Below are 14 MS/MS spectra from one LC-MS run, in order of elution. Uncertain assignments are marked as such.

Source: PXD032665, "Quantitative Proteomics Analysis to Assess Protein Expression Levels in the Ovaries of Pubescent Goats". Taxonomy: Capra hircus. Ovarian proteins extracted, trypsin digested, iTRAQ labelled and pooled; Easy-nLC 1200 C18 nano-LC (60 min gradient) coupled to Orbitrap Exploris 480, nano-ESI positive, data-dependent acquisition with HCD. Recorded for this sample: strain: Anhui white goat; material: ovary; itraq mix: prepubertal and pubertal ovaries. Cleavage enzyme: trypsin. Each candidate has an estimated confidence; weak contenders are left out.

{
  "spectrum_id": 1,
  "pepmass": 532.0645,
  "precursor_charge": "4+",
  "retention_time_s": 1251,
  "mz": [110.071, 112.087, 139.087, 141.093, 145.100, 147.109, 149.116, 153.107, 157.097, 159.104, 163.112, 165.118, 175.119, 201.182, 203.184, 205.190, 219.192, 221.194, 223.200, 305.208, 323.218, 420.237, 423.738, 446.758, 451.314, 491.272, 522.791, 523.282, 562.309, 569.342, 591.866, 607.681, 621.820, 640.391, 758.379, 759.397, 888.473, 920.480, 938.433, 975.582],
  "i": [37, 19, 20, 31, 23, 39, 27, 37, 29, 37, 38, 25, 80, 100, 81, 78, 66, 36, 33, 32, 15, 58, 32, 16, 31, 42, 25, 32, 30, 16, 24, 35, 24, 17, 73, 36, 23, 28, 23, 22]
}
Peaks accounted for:
imm(R-NH3): 112.09
intact tag: 305.21
b1: 420.24
b6(2+): 423.74
y1: 451.31
b2: 491.27
b3: 562.31
y11(3+): 569.34
y5(2+): 591.87
b10(2+): 621.82
y6(2+): 640.39
Best match: [iTRAQ8plex]-DAAAGRPPSDK[iTRAQ8plex]K[iTRAQ8plex] (highly likely)
Backbone bonds with an ion: 7 of 11
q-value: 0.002

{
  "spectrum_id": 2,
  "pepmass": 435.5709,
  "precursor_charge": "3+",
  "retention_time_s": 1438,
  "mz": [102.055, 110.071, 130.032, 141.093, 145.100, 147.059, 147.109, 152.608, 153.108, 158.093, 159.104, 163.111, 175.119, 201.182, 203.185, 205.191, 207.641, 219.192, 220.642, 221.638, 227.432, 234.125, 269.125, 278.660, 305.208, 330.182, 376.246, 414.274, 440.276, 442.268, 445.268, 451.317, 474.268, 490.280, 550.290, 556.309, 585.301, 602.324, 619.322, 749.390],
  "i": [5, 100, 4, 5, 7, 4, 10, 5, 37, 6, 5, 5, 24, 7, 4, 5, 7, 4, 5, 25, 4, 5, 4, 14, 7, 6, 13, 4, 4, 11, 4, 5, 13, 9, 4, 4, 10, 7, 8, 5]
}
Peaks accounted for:
imm(E): 102.06
imm(H): 110.07
y1-NH3: 158.09
y1: 175.12
b1(2+): 221.64
b2(2+): 278.66
a1: 414.27
b1: 442.27
y4: 474.27
b2: 556.31
y5-NH3: 585.30
y5: 602.32
y6: 749.39
Best match: [iTRAQ8plex]-HNFQGIER (more likely than not)

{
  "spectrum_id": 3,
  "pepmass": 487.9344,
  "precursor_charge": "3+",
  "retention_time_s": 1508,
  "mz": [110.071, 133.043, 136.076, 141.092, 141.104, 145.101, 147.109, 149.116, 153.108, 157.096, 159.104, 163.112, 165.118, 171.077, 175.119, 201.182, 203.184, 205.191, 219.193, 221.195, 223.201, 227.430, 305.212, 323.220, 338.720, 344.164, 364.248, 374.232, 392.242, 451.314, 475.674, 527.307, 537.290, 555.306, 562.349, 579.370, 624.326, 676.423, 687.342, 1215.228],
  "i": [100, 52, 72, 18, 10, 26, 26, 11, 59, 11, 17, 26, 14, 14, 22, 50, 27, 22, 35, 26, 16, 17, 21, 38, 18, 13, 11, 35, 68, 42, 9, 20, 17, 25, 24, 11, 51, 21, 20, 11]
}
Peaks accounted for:
imm(C(cam)): 133.04
imm(Y): 136.08
intact tag: 305.21
y3(2+): 338.72
a1: 364.25
y4(2+): 374.23
b1: 392.24
y1: 451.31
a2: 527.31
b2-H2O: 537.29
b2: 555.31
y2-NH3: 562.35
y2: 579.37
y3: 676.42
a3: 687.34
Best match: [iTRAQ8plex]-SYC[Carbamidomethyl]APQK[iTRAQ8plex] (highly likely)
Backbone bonds with an ion: 6 of 6
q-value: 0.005

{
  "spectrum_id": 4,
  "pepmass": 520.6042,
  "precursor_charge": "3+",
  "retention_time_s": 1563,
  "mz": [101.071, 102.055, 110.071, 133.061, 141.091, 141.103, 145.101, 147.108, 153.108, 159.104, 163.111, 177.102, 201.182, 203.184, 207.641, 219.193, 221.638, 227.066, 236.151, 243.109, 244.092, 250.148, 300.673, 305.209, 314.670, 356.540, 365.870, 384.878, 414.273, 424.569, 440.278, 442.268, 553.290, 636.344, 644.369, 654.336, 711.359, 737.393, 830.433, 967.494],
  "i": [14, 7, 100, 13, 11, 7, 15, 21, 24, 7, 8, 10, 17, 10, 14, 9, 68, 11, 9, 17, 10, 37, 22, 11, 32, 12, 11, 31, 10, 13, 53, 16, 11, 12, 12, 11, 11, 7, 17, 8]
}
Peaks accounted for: nothing assigned
Best match: unassigned

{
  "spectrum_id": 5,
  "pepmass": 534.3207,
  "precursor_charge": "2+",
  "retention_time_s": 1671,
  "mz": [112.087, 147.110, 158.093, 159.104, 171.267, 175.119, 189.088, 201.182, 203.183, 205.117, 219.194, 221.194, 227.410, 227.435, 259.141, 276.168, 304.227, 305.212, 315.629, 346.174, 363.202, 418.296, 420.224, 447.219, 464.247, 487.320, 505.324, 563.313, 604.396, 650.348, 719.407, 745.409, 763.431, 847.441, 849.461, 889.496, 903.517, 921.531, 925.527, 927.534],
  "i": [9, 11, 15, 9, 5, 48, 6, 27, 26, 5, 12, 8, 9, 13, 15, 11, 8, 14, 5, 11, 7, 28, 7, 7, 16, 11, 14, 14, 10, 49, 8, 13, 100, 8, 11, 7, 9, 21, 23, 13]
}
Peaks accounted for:
imm(R-NH3): 112.09
y1-NH3: 158.09
y1: 175.12
y2-NH3: 259.14
y2: 276.17
intact tag: 305.21
y3-NH3: 346.17
y3: 363.20
b1: 418.30
y4-NH3: 447.22
y4: 464.25
b2-H2O: 487.32
b2: 505.32
y5: 563.31
b3: 604.40
y6: 650.35
Best match: [iTRAQ8plex]-LSVTSTR (highly likely)
Backbone bonds with an ion: 6 of 6
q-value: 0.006

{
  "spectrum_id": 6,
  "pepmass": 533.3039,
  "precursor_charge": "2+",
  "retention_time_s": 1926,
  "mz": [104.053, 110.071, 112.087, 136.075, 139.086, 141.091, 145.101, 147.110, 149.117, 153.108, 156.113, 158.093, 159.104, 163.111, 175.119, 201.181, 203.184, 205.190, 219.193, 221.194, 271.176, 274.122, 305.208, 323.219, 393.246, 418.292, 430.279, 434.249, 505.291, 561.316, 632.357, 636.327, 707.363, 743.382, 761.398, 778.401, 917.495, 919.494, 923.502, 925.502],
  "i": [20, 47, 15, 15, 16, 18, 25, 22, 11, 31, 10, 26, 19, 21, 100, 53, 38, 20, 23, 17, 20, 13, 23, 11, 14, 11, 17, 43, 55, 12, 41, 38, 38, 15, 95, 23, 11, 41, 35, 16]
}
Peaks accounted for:
imm(M): 104.05
imm(R-NH3): 112.09
y1-NH3: 158.09
y1: 175.12
y2-NH3: 271.18
int. AMA: 274.12
y4: 430.28
b1: 434.25
b2: 505.29
y5: 561.32
y6: 632.36
b3: 636.33
b4: 707.36
b5: 778.40
Best match: [iTRAQ8plex]-EAMAALR (highly likely)
Backbone bonds with an ion: 6 of 6
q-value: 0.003

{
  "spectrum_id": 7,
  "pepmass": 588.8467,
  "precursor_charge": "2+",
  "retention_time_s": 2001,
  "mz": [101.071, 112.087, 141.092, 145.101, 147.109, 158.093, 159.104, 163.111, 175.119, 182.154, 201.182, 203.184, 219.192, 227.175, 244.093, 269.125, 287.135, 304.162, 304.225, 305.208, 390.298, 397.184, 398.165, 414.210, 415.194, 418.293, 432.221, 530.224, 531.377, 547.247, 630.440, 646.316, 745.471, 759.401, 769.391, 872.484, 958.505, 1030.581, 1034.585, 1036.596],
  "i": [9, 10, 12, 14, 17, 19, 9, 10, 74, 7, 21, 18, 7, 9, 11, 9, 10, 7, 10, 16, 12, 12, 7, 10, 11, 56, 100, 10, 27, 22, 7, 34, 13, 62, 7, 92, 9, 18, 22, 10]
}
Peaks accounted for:
imm(Q): 101.07
imm(R-NH3): 112.09
y1-NH3: 158.09
y1: 175.12
int. DQ: 244.09
y2-NH3: 287.14
y2: 304.16
a1: 390.30
y3-H2O: 414.21
y3-NH3: 415.19
b1: 418.29
y3: 432.22
y4-NH3: 530.22
b2: 531.38
y4: 547.25
y5: 646.32
b4: 745.47
y6: 759.40
Best match: [iTRAQ8plex]-ILVDQER (almost certain)
Backbone bonds with an ion: 6 of 6
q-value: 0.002

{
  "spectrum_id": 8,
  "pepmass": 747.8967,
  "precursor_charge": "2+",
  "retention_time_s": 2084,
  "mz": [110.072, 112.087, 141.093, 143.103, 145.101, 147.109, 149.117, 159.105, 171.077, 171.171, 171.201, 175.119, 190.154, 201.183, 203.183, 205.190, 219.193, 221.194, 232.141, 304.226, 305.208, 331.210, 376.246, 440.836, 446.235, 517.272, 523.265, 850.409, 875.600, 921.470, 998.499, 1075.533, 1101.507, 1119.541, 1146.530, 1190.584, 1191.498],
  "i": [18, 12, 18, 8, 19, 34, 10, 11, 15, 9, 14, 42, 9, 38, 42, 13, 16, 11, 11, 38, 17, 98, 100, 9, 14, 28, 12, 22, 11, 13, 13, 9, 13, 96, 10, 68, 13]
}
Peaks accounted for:
imm(R-NH3): 112.09
y1: 175.12
y2: 232.14
y3: 331.21
b1: 376.25
y4: 446.24
y5: 517.27
y8: 850.41
y11: 1119.54
Best match: [iTRAQ8plex]-APTAGFEADVGR (highly likely)
Backbone bonds with an ion: 7 of 11
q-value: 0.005

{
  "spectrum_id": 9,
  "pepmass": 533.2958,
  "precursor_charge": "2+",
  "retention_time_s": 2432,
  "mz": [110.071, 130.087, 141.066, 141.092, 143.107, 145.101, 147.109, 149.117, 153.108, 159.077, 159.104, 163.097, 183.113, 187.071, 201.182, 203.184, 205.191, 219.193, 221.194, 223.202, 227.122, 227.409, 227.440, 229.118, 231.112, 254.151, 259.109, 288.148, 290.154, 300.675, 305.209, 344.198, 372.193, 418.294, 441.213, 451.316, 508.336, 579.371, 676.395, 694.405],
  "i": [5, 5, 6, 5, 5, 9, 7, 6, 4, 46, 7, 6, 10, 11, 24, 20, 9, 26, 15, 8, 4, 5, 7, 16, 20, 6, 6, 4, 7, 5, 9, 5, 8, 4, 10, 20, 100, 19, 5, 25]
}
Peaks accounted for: nothing assigned
Best match: unassigned

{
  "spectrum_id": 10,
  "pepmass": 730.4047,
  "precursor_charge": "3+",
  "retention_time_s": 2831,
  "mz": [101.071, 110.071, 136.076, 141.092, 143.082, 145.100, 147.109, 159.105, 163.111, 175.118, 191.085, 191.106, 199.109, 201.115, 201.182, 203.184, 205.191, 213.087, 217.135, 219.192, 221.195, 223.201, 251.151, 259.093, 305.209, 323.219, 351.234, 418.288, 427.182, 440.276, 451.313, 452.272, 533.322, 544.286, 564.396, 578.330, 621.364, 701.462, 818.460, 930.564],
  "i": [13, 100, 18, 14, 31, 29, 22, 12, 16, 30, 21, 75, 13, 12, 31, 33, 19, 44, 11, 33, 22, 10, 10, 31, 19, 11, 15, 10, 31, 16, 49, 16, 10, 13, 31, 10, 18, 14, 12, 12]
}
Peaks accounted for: nothing assigned
Best match: none found

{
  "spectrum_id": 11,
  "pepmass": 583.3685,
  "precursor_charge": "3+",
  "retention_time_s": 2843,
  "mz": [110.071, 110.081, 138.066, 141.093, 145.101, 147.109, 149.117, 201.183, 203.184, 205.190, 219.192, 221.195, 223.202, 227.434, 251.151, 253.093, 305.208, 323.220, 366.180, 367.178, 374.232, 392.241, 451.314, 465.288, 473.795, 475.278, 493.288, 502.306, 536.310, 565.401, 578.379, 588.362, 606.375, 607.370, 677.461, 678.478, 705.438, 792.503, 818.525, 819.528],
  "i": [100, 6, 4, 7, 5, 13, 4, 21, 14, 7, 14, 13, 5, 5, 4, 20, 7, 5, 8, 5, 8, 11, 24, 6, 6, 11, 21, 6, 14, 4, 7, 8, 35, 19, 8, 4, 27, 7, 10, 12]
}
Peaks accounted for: nothing assigned
Best match: no confident match

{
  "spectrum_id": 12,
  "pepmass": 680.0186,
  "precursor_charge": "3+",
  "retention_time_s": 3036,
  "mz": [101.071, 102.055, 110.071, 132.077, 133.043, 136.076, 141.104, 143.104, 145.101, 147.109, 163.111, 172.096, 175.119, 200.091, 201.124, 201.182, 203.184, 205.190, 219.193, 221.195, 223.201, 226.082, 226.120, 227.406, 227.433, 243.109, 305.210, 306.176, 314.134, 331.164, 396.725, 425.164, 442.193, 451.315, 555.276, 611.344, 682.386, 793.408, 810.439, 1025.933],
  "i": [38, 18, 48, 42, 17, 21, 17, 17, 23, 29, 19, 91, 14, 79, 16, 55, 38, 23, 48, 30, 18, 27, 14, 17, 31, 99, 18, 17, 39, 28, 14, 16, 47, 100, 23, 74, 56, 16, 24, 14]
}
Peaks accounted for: nothing assigned
Best match: none found

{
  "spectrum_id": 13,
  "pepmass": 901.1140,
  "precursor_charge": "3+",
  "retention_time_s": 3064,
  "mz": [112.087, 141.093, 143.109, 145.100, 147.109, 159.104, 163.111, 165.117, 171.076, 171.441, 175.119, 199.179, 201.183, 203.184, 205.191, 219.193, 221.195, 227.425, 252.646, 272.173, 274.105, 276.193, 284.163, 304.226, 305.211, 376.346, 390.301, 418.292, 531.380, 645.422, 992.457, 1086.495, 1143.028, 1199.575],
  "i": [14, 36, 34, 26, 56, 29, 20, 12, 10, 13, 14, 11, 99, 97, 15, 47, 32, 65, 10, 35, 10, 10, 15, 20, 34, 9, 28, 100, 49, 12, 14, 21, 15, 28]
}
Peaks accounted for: nothing assigned
Best match: unknown

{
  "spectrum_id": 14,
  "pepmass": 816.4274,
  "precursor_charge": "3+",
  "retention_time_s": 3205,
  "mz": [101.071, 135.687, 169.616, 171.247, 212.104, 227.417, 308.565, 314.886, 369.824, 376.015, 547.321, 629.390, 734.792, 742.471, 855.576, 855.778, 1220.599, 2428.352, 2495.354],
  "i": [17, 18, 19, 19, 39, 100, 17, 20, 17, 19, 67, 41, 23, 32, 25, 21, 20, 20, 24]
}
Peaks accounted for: nothing assigned
Best match: unassigned